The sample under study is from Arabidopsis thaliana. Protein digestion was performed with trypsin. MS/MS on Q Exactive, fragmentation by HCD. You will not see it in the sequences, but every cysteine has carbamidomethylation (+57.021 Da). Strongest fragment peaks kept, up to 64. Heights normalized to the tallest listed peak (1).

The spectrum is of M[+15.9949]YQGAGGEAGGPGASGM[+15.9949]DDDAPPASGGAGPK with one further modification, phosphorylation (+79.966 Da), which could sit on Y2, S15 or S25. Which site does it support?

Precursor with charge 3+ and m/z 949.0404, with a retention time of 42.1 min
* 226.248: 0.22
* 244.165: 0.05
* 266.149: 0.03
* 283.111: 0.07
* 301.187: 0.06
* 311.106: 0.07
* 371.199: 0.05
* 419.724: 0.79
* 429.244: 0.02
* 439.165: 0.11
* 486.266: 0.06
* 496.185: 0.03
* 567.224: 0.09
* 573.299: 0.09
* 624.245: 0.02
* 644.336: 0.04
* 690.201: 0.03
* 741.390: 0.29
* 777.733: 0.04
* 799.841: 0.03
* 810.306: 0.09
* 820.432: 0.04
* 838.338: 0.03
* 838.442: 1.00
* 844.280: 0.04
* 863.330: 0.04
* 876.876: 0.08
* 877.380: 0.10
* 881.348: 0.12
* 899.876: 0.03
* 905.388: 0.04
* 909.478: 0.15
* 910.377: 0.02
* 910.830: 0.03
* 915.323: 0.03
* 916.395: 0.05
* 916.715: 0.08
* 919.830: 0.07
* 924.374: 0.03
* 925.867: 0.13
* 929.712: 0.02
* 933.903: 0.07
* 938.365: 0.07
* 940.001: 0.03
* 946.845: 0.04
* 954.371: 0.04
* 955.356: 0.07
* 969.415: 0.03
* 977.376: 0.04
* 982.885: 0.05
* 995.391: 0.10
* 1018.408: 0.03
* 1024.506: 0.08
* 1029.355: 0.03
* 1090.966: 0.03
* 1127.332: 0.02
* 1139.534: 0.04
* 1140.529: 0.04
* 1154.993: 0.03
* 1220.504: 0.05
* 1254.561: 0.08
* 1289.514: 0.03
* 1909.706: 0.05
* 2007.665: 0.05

The site that agrees with y10^2 at 419.724, y9 at 741.390 and y10 at 838.442 is S15 and not S25. Localization to S15 is in line with b3 at 439.165, b9 at 881.348 and y20^2 at 925.867; localization to Y2 is not. The modification resides on S15; written in full, M[+15.9949]YQGAGGEAGGPGAS[+79.9663]GM[+15.9949]DDDAPPASGGAGPK.

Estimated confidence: 0.99
Peaks accounted for:
838.442	y10
419.724	y10^2
741.390	y9
909.478	y11
925.867	y20^2
881.348	b9
439.165	b3
877.380	y20-98^2 13C
995.391	b11
573.299	y7
810.306	b8
567.224	b5
876.876	y20-98^2
1024.506	y12
1254.561	y14
283.111	a2
933.903	y22-98^2
311.106	b2
938.365	b10
301.187	y3
486.266	y6
371.199	y9^2
982.885	y22^2
2007.665	b21
1909.706	b21-98
1220.504	b14
244.165	y2
820.432	y10-18
644.336	y8
1140.529	y13 13C
1139.534	y13
863.330	b9-18
954.371	y21^2
905.388	y21-98^2
977.376	b11-18
1090.966	y26-98^2
496.185	b4
1018.408	y23^2
799.841	y18-98^2
1289.514	b15-98
1154.993	y28-98^2
969.415	y23-98^2
266.149	internal APP
429.244	y5
624.245	b6
910.377	a10